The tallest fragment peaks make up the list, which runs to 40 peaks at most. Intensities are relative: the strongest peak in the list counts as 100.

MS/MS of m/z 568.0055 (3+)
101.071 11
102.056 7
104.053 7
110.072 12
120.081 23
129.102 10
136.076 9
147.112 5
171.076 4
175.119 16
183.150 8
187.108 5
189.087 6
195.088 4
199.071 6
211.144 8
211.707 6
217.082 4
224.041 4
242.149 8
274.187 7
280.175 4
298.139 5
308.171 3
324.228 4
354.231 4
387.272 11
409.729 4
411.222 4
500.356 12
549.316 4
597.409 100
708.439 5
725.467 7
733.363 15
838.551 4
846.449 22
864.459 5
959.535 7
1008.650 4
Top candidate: ESVLQHGILQPLIVR 0.99
Modified residues: none | Calculated monoisotopic mass: 1700.9937 Da | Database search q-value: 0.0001 | From protein: Stage 0 sporulation protein J (spo0J, P26497) | Location: 52-66 | Neutral mass: 1700.995 Da
Peak annotations: imm. Q (101.071); a1 (102.056); imm. H (110.072); y1 (175.119); internal PL-CO (183.150); internal SV (187.108); a2 (189.087); internal HG (195.088); b2-H2O (199.071); internal PL (211.144); b2 (217.082); internal LQ (242.149); y2 (274.187); b3-H2O (298.139); internal HGI (308.171); internal PLI (324.228); y3 (387.272); b4-H2O (411.222); y4 (500.356); y5 (597.409); y6-NH3 (708.439); y6 (725.467); b7-H2O (733.363); y7 (838.551); b8-H2O (846.449); b8 (864.459); b9-H2O (959.535); y9 (1008.650)

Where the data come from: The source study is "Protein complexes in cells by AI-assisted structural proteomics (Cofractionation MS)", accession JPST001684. Species of origin: Bacillus subtilis subsp. subtilis str. 168. The sample: strain: 168. Protease used: trypsin. The spectra were recorded on Q Exactive.